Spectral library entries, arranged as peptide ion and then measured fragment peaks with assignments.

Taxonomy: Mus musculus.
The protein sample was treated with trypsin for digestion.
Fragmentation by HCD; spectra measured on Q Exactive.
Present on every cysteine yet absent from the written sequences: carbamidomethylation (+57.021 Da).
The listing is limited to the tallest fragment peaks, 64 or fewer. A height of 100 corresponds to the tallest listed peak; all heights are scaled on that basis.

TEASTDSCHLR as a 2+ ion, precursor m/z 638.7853
92.331; 27.4
116.577; 5.7
129.103; 45.6
131.858; 7.6
155.610; 6.4
175.120; 12.5 <y1>
203.103; 73.0 <a2>
230.150; 8.5
231.098; 100.0 <b2>
288.205; 9.2 <y2>
302.135; 27.5 <b3>
313.646; 8.0
342.635; 8.8
347.230; 16.6
380.146; 14.0
425.263; 8.8 <y3>
523.741; 9.6 <y9²⁺>
524.244; 9.9 <y9²⁺+i>
524.757; 10.5
646.014; 7.9
672.319; 27.3 <y5>
787.351; 11.2 <y6>
801.887; 8.3
822.979; 7.9
826.577; 8.7
844.368; 7.6
888.395; 32.8 <y7>
975.430; 57.8 <y8>
1046.471; 65.1 <y9>
ID confidence: near certain

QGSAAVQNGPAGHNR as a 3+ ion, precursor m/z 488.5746
101.072; 49.6 <a1>
110.072; 45.5 <Imm-H>
127.087; 11.2
129.066; 7.1 <int AG>
129.103; 12.8
131.082; 23.8 <int SA-CO>
136.076; 9.1
141.067; 7.8 <int SA-H2O>
143.118; 11.9
158.093; 8.6 <a2>
159.077; 7.8 <int SA>
169.061; 12.7 <b2-NH3>
175.119; 26.4 <y1>
186.088; 11.5 <b2>
198.087; 8.9 <int GSA-H2O>
216.099; 6.6 <int GSA>
225.099; 8.7
226.083; 8.6
243.109; 19.3 <int QN>
256.093; 22.0 <b3-NH3>
281.126; 38.1
289.162; 27.8 <y2>
299.136; 36.1
300.133; 12.3 <int QNG>
309.120; 36.1
326.173; 36.8 <y6²⁺>
327.130; 64.2 <b4-NH3>
354.681; 29.7 <y7²⁺>
359.205; 7.2
370.174; 12.8
376.889; 36.5
393.899; 22.3
394.899; 72.1
397.184; 69.4 <b5-H2O>
398.170; 33.6 <b5-NH3>
403.191; 7.2 <y8-NH3²⁺>
411.705; 7.7 <y8²⁺>
415.198; 7.4 <b5>
426.223; 22.9 <y3>
450.199; 6.7
458.214; 12.0
458.712; 23.8
466.726; 26.5
467.221; 56.4 <y9-NH3²⁺>
470.875; 22.5
471.227; 11.7
475.731; 7.0 <y9²⁺>
476.238; 7.8
477.565; 6.5
483.243; 79.6 <y4>
496.254; 41.5 <b6-H2O>
525.268; 20.1 <y10²⁺>
543.289; 11.9
552.775; 9.2
554.283; 50.3 <y5>
624.313; 7.0 <b7-H2O>
651.332; 100.0 <y6>
708.355; 72.9 <y7>
787.364; 10.8
806.372; 8.9
822.394; 77.8 <y8>
933.427; 25.0 <y9-NH3>
950.446; 19.9 <y9>
1169.557; 6.5
ID confidence: very likely